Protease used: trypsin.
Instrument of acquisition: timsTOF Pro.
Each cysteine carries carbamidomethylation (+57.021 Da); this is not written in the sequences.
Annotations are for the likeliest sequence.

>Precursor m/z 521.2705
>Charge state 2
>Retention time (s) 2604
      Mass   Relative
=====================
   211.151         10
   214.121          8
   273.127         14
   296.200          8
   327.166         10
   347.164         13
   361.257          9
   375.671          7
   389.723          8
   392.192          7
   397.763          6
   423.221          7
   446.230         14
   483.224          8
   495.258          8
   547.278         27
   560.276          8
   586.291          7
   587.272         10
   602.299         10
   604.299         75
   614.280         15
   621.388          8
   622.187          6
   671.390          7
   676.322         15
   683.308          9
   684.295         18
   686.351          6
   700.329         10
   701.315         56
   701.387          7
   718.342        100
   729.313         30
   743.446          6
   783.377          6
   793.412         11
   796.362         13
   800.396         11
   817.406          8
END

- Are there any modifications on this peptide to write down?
  Yes, it has cyclisation to pyroglutamate on the N-terminus.

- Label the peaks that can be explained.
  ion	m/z
y3	347.164
y4	446.230
y5	547.278
y6	604.299
y7	718.342
y8	817.406
b5	495.258
y6-H2O	586.291
y6-NH3	587.272
y7-H2O	700.329
y7-NH3	701.315

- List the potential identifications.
  * [Gln->pyro-Glu]-QLVNGTVDGR - confident, 99%

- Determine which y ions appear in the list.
  y3, y4, y5, y6, y7 and y8.

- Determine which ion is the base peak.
  The m/z 718.342 peak is y7, meaning the last 7 residues (NGTVDGR), charge 1+.

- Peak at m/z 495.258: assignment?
  m/z 495.258: b5, the first 5 residues (QLVNG), charge 1+.

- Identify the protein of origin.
  Probable phosphoglycerate mutase GpmB (gpmB, P0A7A3), residues 106 to 115.